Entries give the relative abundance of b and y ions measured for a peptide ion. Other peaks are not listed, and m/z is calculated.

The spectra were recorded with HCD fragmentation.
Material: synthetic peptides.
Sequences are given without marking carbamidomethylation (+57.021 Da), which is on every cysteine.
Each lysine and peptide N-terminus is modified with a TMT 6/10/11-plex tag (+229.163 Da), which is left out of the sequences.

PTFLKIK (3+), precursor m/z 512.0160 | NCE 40
m/z:327.22 abundance:300 ann:b1
m/z:376.28 abundance:10000 ann:y1
m/z:423.81 abundance:1801 ann:y3^2
m/z:428.27 abundance:3201 ann:b2
m/z:480.35 abundance:2400 ann:y4^2
m/z:489.36 abundance:7598 ann:y2
m/z:523.34 abundance:3701 ann:b5^2
m/z:553.89 abundance:4199 ann:y5^2
m/z:575.34 abundance:3799 ann:b3
m/z:579.89 abundance:1600 ann:b6^2
m/z:604.41 abundance:2900 ann:y6^2
m/z:846.62 abundance:2500 ann:y3
m/z:959.70 abundance:1801 ann:y4
m/z:1045.68 abundance:200 ann:b5
m/z:1106.77 abundance:1000 ann:y5
m/z:1158.77 abundance:100 ann:b6
m/z:1207.82 abundance:1600 ann:y6

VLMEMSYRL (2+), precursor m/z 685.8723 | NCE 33
m/z:132.10 abundance:400 ann:y1
m/z:288.20 abundance:700 ann:y2
m/z:329.24 abundance:10000 ann:b1
m/z:442.32 abundance:4800 ann:b2
m/z:451.27 abundance:700 ann:y3
m/z:538.30 abundance:600 ann:y4
m/z:573.36 abundance:3301 ann:b3
m/z:620.33 abundance:9399 ann:b8^2
m/z:669.34 abundance:5200 ann:y5
m/z:702.41 abundance:9302 ann:b4
m/z:798.38 abundance:2000 ann:y6
m/z:833.45 abundance:3999 ann:b5
m/z:920.48 abundance:4700 ann:b6
m/z:929.42 abundance:3999 ann:y7
m/z:1042.51 abundance:7500 ann:y8
m/z:1083.54 abundance:1100 ann:b7

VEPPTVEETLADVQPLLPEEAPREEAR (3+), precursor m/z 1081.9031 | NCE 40
m/z:175.12 abundance:2800 ann:y1
m/z:246.16 abundance:3999 ann:y2
m/z:329.24 abundance:5200 ann:b1
m/z:375.20 abundance:1000 ann:y3
m/z:379.20 abundance:700 ann:y6^2
m/z:414.72 abundance:1500 ann:y7^2
m/z:458.28 abundance:10000 ann:b2
m/z:479.24 abundance:1000 ann:y8^2
m/z:504.24 abundance:700 ann:y4
m/z:555.33 abundance:1700 ann:b3
m/z:592.29 abundance:1899 ann:y10^2
m/z:648.83 abundance:700 ann:y11^2
m/z:705.37 abundance:200 ann:y12^2
m/z:753.43 abundance:3899 ann:b5
m/z:753.90 abundance:2900 ann:y13^2
m/z:757.40 abundance:700 ann:y6
m/z:817.93 abundance:300 ann:y14^2
m/z:828.43 abundance:1300 ann:y7
m/z:852.50 abundance:5200 ann:b6
m/z:867.46 abundance:3000 ann:y15^2
m/z:924.98 abundance:200 ann:y16^2
m/z:957.47 abundance:800 ann:y8
m/z:960.49 abundance:400 ann:y17^2
m/z:981.55 abundance:2700 ann:b7
m/z:1017.04 abundance:200 ann:y18^2
m/z:1067.56 abundance:800 ann:y19^2
m/z:1086.52 abundance:200 ann:y9
m/z:1110.59 abundance:1899 ann:b8
m/z:1132.08 abundance:400 ann:y20^2
m/z:1183.57 abundance:3201 ann:y10
m/z:1196.60 abundance:200 ann:y21^2
m/z:1211.64 abundance:1300 ann:b9
m/z:1246.14 abundance:200 ann:y22^2
m/z:1296.65 abundance:800 ann:y11
m/z:1324.72 abundance:400 ann:b10
m/z:1345.19 abundance:400 ann:y24^2
m/z:1393.71 abundance:1200 ann:y25^2
m/z:1395.76 abundance:300 ann:b11
m/z:1409.74 abundance:300 ann:y12
m/z:1506.79 abundance:1300 ann:y13
m/z:1510.78 abundance:900 ann:b12
m/z:1609.85 abundance:200 ann:b13
m/z:1733.92 abundance:500 ann:y15

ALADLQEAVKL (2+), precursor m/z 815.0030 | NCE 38
m/z:301.21 abundance:7100 ann:b1
m/z:414.29 abundance:5298 ann:b2
m/z:485.33 abundance:2800 ann:b3
m/z:489.36 abundance:5098 ann:y2
m/z:588.43 abundance:2100 ann:y3
m/z:600.36 abundance:10000 ann:b4
m/z:659.47 abundance:2700 ann:y4
m/z:713.44 abundance:2200 ann:b5
m/z:749.46 abundance:2900 ann:b10^2
m/z:788.51 abundance:1801 ann:y5
m/z:841.50 abundance:2000 ann:b6
m/z:916.57 abundance:1400 ann:y6
m/z:970.54 abundance:2300 ann:b7
m/z:1029.65 abundance:2200 ann:y7
m/z:1041.58 abundance:2200 ann:b8
m/z:1140.65 abundance:1400 ann:b9
m/z:1144.68 abundance:900 ann:y8
m/z:1215.71 abundance:1200 ann:y9
m/z:1328.80 abundance:700 ann:y10

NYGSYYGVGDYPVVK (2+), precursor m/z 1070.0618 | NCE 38
m/z:344.21 abundance:7002 ann:b1
m/z:376.28 abundance:10000 ann:y1
m/z:475.34 abundance:5801 ann:y2
m/z:507.28 abundance:2300 ann:b2
m/z:564.30 abundance:2200 ann:b3
m/z:574.41 abundance:500 ann:y3
m/z:651.33 abundance:3601 ann:b4
m/z:671.47 abundance:6201 ann:y4
m/z:814.39 abundance:2700 ann:b5
m/z:834.53 abundance:3101 ann:y5
m/z:977.46 abundance:1700 ann:b6
m/z:1006.58 abundance:1100 ann:y7
m/z:1034.48 abundance:2200 ann:b7
m/z:1133.55 abundance:1000 ann:b8
m/z:1162.67 abundance:600 ann:y9
m/z:1190.57 abundance:200 ann:b9
m/z:1305.59 abundance:2400 ann:b10
m/z:1325.73 abundance:300 ann:y10
m/z:1468.66 abundance:500 ann:b11

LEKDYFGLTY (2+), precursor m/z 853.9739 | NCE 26
m/z:182.08 abundance:100 ann:y1
m/z:283.13 abundance:700 ann:y2
m/z:343.25 abundance:500 ann:b1
m/z:453.23 abundance:100 ann:y4
m/z:472.30 abundance:800 ann:b2
m/z:554.33 abundance:900 ann:b5^2
m/z:600.30 abundance:100 ann:y5
m/z:627.86 abundance:2700 ann:b6^2
m/z:656.37 abundance:3201 ann:b7^2
m/z:712.91 abundance:10000 ann:b8^2
m/z:763.44 abundance:9902 ann:b9^2
m/z:944.58 abundance:1200 ann:b4
m/z:1107.65 abundance:300 ann:b5
m/z:1235.65 abundance:400 ann:y8
m/z:1254.71 abundance:400 ann:b6
m/z:1311.73 abundance:400 ann:b7
m/z:1364.69 abundance:500 ann:y9
m/z:1424.82 abundance:400 ann:b8

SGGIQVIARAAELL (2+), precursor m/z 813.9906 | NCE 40
m/z:132.10 abundance:500 ann:y1
m/z:245.19 abundance:1000 ann:y2
m/z:317.20 abundance:3101 ann:b1
m/z:374.23 abundance:1500 ann:y3
m/z:431.25 abundance:4299 ann:b3
m/z:544.33 abundance:3701 ann:b4
m/z:556.34 abundance:2400 ann:b9^2
m/z:591.86 abundance:600 ann:b10^2
m/z:627.38 abundance:800 ann:b11^2
m/z:672.39 abundance:10000 ann:b5
m/z:691.90 abundance:4500 ann:b12^2
m/z:743.44 abundance:2300 ann:y7
m/z:748.44 abundance:800 ann:b13^2
m/z:771.46 abundance:8301 ann:b6
m/z:856.53 abundance:1400 ann:y8
m/z:884.54 abundance:2300 ann:b7
m/z:955.58 abundance:2200 ann:b8
m/z:1083.65 abundance:1400 ann:y10
m/z:1253.76 abundance:600 ann:y12
m/z:1310.78 abundance:1400 ann:y13

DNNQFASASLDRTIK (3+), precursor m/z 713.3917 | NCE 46
m/z:345.20 abundance:8198 ann:b1
m/z:373.76 abundance:3301 ann:y4^2
m/z:376.28 abundance:10000 ann:y1
m/z:459.24 abundance:5498 ann:b2
m/z:489.36 abundance:3701 ann:y2
m/z:573.28 abundance:5200 ann:b3
m/z:590.41 abundance:3501 ann:y3
m/z:645.88 abundance:300 ann:y10^2
m/z:701.34 abundance:8301 ann:b4
m/z:746.51 abundance:1600 ann:y4
m/z:848.41 abundance:2500 ann:b5
m/z:919.45 abundance:1100 ann:b6
m/z:1006.48 abundance:600 ann:b7
m/z:1077.52 abundance:200 ann:b8
m/z:1164.55 abundance:200 ann:b9
m/z:1219.72 abundance:300 ann:y9
m/z:1290.76 abundance:300 ann:y10

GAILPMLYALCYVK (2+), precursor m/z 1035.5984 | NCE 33
m/z:287.19 abundance:800 ann:b1
m/z:358.23 abundance:3201 ann:b2
m/z:376.28 abundance:4099 ann:y1
m/z:471.31 abundance:8198 ann:b3
m/z:475.34 abundance:1700 ann:y2
m/z:584.40 abundance:10000 ann:b4
m/z:638.41 abundance:1801 ann:y3
m/z:798.44 abundance:2400 ann:y4
m/z:812.49 abundance:1400 ann:b6
m/z:911.52 abundance:1899 ann:y5
m/z:925.57 abundance:2000 ann:b7
m/z:982.56 abundance:2000 ann:y6
m/z:1088.64 abundance:1200 ann:b8
m/z:1145.62 abundance:1801 ann:y7
m/z:1159.67 abundance:1200 ann:b9
m/z:1258.71 abundance:900 ann:y8
m/z:1272.76 abundance:700 ann:b10
m/z:1432.79 abundance:500 ann:b11
m/z:1486.80 abundance:5601 ann:y10
m/z:1599.88 abundance:900 ann:y11